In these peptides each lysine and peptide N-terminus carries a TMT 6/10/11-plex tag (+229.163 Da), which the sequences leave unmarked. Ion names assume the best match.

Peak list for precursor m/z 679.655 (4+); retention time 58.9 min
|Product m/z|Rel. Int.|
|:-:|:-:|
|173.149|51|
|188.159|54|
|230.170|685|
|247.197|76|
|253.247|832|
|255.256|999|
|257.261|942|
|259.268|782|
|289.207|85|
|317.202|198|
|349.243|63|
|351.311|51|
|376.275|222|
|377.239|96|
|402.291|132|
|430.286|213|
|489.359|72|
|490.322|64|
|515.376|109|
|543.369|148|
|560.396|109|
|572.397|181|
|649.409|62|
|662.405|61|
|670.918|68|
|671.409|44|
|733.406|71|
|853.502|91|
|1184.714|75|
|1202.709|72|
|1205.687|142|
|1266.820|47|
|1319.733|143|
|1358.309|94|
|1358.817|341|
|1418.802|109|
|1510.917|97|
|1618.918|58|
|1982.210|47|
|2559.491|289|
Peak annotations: 376.275 = y1 | 572.397 = y3 | 649.409 = y9^2 | 1510.917 = y11 | 377.239 = b1 | 490.322 = b2 | 733.406 = b5 | 1205.687 = b7 | 1319.733 = b8 | 1418.802 = b9 | 1618.918 = b11 | 349.243 = a1 | 1358.309 = parent^2 | 230.170 = whole tag
Hits:
  FLAGDKDNVISQIQRPVK: 0.99
Cleavages seen: 9 of 17 | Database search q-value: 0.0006 | Source protein: Cupin type-1 domain-containing protein (KIW84_056125, A0A9D5AGJ1) | Species: Pisum sativum | Neutral mass: 2714.591 Da | Peptide ends: one end was not made by the enzyme | Residues whose order the peaks leave open: A3-D5, K6-D7, I10-S11, Q12-R15, P16-V17

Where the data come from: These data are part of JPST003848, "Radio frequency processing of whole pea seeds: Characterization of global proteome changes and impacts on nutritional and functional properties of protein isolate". The sample originates from Lathyrus oleraceus subsp. oleraceus. enzyme=trypsin. Note that the instrument was Q Exactive.